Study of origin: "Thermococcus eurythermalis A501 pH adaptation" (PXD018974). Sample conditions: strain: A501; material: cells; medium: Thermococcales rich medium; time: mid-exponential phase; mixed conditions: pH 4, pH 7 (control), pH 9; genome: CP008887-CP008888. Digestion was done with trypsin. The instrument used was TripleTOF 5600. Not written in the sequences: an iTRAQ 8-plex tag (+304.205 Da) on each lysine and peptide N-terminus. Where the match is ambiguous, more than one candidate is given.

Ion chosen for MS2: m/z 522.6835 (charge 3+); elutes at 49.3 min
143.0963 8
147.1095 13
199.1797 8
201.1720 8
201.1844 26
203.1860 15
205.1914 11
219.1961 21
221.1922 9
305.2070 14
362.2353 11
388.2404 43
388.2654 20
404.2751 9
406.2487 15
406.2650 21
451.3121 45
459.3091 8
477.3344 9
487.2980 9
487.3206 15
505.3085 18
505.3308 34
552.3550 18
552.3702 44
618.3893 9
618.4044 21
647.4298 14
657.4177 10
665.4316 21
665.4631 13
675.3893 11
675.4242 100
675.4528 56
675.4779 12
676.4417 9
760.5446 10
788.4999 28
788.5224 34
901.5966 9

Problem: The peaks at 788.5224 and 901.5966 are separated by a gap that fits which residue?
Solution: Subtraction gives 113.0742, which matches the residue mass of leucine or isoleucine (L/I) (113.0841).

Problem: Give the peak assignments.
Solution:
  451.3121 y1
  552.3702 y2
  665.4631 y3
  406.2650 b1
  505.3308 b2
  618.4044 b3
  675.4242 b4
  788.5224 b5
  901.5966 b6
  647.4298 y3-H2O
  760.5446 y4-H2O
  487.3206 b2-H2O
  657.4177 b4-H2O
  477.3344 a2

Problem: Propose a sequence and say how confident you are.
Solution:
#1 TVLGIILTK (0.99)

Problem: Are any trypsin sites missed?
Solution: No site was missed.